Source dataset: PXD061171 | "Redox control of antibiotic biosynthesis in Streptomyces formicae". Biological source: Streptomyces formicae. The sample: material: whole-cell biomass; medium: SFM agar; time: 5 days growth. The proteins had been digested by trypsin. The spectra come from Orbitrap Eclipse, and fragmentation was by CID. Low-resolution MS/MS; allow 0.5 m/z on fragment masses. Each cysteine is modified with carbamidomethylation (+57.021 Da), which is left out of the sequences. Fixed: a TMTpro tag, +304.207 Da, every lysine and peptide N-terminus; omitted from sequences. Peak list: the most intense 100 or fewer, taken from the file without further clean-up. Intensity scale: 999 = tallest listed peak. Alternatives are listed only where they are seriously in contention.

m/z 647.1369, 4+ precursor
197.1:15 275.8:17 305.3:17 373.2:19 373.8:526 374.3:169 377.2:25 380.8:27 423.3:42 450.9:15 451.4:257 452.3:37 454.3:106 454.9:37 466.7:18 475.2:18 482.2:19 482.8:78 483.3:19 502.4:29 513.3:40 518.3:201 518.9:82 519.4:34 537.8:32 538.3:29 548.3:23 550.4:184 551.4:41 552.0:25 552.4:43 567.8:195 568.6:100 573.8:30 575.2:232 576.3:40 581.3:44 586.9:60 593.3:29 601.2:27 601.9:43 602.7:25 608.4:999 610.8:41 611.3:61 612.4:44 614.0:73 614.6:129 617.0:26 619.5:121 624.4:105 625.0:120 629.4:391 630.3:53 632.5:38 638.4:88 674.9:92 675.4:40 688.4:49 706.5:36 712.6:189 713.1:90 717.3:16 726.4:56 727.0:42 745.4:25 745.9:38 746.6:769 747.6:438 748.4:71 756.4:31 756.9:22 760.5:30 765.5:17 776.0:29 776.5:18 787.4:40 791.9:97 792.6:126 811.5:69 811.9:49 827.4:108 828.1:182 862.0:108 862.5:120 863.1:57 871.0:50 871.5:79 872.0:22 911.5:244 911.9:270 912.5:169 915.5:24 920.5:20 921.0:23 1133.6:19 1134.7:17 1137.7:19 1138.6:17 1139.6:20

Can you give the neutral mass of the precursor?
Mass (neutral) 2584.518 Da, computed as (m/z − 1.00728) × 4.

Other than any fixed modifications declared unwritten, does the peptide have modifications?
Yes. What should be reported: oxidation on M5.

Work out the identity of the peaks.
451.4 (y_1 +K), 550.4 (y_2 +V), 746.6 (y_4 +PV), 373.8 (y_4^2+), 619.5 (y_9^2+), 726.4 (y_11^2+ +LT), 776.0 (y_12^2+ +V), 760.5 (b_4), 454.3 (b_5^2+ +M(ox)), 567.8 (b_8^2+ +GAV), 624.4 (b_9^2+ +L), 674.9 (b_10^2+ +T), 791.9 (b_12^2+ +YA), 827.4 (b_13^2+ +A), 614.6 (b_3-H2O), 862.0 (b_14-H2O^2+), 911.5 (b_15-H2O^2+), 452.3 (y_1 isotope), 551.4 (y_2 isotope), 747.6 (y_4 isotope)

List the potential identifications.
1. TLLQM(ox)GAVLTYAASVPVVK, probability 0.99

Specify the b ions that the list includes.
b4, b5, b8, b9, b10, b12 and b13.

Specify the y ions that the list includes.
y1, y2, y4, y9, y11 and y12.